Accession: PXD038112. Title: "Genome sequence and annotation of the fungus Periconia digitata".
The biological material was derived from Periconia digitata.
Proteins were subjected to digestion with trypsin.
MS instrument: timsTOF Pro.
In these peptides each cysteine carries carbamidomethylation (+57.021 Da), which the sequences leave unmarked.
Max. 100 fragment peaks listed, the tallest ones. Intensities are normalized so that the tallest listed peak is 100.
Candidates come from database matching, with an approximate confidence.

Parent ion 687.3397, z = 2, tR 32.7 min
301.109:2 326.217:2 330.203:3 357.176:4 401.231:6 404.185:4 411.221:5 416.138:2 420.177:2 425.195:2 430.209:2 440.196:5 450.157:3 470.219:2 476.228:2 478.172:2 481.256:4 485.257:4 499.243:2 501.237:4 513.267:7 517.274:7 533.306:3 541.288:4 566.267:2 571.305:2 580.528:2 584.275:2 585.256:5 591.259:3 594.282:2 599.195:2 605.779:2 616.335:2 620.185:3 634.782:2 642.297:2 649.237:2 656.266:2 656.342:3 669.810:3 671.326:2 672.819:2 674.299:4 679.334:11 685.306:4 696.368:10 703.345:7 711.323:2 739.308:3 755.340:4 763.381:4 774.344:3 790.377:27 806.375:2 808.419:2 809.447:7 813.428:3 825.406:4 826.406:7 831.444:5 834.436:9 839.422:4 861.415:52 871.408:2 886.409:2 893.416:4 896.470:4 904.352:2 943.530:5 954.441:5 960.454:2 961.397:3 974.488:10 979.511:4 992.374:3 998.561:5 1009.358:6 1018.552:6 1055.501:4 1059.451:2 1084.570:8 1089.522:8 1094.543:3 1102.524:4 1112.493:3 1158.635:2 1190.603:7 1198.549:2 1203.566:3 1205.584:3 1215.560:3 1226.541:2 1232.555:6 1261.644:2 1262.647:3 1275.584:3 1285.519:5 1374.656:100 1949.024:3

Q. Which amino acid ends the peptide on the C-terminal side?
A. Arginine, written R.

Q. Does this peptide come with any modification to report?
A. No reportable modification.

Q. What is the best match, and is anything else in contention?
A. VANDIASWLNDR - 99%

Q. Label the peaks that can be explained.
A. 404.185: y3 | 517.274: y4 | 703.345: y5 | 790.377: y6 | 861.415: y7 | 974.488: y8 | 1089.522: y9 | 1203.566: y10 | 513.267: b5 | 671.326: b7 | 301.109: internal AND | 501.237: internal SWLN

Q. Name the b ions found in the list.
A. b5 and b7.

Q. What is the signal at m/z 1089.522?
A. The signal at m/z 1089.522 is annotated y9: the last 9 residues (DIASWLNDR), charge 1+.